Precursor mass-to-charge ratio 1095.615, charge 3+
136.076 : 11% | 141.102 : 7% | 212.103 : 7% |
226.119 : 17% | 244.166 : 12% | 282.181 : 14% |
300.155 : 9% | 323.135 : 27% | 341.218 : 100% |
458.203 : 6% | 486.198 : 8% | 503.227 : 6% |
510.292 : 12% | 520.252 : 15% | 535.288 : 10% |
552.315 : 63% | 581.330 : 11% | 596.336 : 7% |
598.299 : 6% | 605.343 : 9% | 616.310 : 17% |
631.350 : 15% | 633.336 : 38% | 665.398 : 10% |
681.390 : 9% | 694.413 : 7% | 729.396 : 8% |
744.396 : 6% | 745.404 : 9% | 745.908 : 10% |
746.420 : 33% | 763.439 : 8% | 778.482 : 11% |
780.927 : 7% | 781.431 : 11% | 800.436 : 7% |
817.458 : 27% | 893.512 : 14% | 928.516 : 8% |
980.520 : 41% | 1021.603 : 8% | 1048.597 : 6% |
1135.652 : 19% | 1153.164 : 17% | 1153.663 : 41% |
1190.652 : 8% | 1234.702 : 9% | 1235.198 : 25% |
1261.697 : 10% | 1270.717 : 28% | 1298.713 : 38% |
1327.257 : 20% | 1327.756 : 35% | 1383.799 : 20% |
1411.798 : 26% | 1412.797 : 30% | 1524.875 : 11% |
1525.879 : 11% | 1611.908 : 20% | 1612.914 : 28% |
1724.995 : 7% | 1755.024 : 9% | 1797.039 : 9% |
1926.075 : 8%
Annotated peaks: 244.166 (y2 +PK), 341.218 (y3 +P), 552.315 (y5 +PN), 665.398 (y6 +L), 778.482 (y7 +L), 893.512 (y8 +D), 1021.603 (y9 +K), 1135.652 (y10 +N), 1298.713 (y11 +Y), 1411.798 (y12 +I), 1524.875 (y13 +L), 1611.908 (y14 +S), 1724.995 (y15 +L), 1153.164 (y21^2), 1234.702 (y22^2 +Y), 520.252 (b4), 633.336 (b5 +L), 746.420 (b6 +I), 817.458 (b7 +A), 980.520 (b8 +Y), 1190.652 (b10 +PI), 1261.697 (b11 +A), 631.350 (b11^2), 745.404 (b13^2 +VE), 780.927 (b14^2 +A), 535.288 (y5-NH3), 503.227 (b4-NH3), 616.310 (b5-NH3), 729.396 (b6-NH3), 800.436 (b7-NH3), 928.516 (b17-H2O^2), 605.343 (a5), 212.103 (int(PN)), 282.181 (int(PIA)), 300.155 (int(AVE)), 510.292 (int(PIAVE)), 581.330 (int(PIAVEA)), 136.076 (immonium Y), 745.908 (b13^2 isotope), 781.431 (b14^2 isotope), 1153.663 (y21^2 isotope), 1235.198 (y22^2 isotope), 1412.797 (y12 isotope), 1525.879 (y13 isotope), 1612.914 (y14 isotope)
Interpretation: [Carbamidomethyl]-YNGKLIAYPIAVEALSLIYNKDLLPNPPK - moderate / YNGK[Carbamidomethyl]LIAYPIAVEALSLIYNKDLLPNPPK - very low
The site of the modification is ambiguous.
Neutral mass: 3283.823 Da

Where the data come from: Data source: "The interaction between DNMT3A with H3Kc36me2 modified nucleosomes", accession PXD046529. The sample was taken from Homo sapiens. Conditions of this sample: material: recombinant DNMT3A1 (1-427) in complex with H3Kc36me2 nucleosomes; treatment: EDC/sulfo-NHS cross-linking; extract: gel bands above DNMT3A1 1-427, tryptic digest. Cleaved with trypsin. The mass spectrometer was Orbitrap Fusion Lumos.